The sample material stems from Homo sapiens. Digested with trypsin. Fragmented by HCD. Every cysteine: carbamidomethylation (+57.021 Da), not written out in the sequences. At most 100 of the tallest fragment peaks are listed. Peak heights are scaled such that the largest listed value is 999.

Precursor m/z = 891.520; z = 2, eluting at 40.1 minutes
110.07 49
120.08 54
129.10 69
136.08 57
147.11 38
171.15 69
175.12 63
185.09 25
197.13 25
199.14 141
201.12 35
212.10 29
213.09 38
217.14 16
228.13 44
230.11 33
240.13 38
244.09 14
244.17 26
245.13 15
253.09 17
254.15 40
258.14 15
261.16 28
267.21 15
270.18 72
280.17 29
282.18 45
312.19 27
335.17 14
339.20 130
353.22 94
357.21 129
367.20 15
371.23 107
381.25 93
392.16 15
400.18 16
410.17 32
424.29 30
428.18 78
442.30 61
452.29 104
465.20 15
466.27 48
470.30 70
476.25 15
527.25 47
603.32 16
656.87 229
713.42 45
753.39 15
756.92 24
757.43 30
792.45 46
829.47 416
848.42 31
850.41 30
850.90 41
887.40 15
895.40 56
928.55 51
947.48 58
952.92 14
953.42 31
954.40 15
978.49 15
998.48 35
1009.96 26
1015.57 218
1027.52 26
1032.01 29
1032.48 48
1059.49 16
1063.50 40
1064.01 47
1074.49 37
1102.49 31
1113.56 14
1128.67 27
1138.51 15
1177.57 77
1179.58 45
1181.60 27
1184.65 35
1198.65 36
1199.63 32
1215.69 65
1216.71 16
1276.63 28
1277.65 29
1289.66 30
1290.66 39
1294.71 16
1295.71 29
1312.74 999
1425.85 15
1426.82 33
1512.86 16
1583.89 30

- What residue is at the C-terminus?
  That is lysine (K).

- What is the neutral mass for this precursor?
  Mass (neutral) 1781.025 Da, computed as (m/z − 1.00728) × 2.

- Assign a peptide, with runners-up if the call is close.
  VVASLPSISVPFGGARPK
Confidence: confident, 99%

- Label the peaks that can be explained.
  1312.74 [y13], 829.47 [y8], 656.87 [y13++], 1015.57 [y10], 199.14 [b2], 339.20 [b4-H2O], 357.21 [b4], 371.23 [internal VASL], 452.29 [b5-H2O], 270.18 [b3], 470.30 [b5], 171.15 [a2], 129.10 [y1-H2O], 1215.69 [y12], 442.30 [a5], 120.08 [F immonium], 928.55 [y9], 792.45 [y16++], 713.42 [y14++], 240.13 [internal VAS-H2O], 147.11 [y1], 201.12 [internal SL], 1583.89 [y16], 1295.71 [y13-NH3], 1128.67 [y11], 244.17 [y2], 185.09 [internal PS], 197.13 [internal VP], 1512.86 [y15], 258.14 [internal VAS]

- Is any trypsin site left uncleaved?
  No site was missed.

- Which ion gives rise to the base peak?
  m/z 1312.74 is identified as y13, representing the last 13 residues (PSISVPFGGARPK), charge 1+.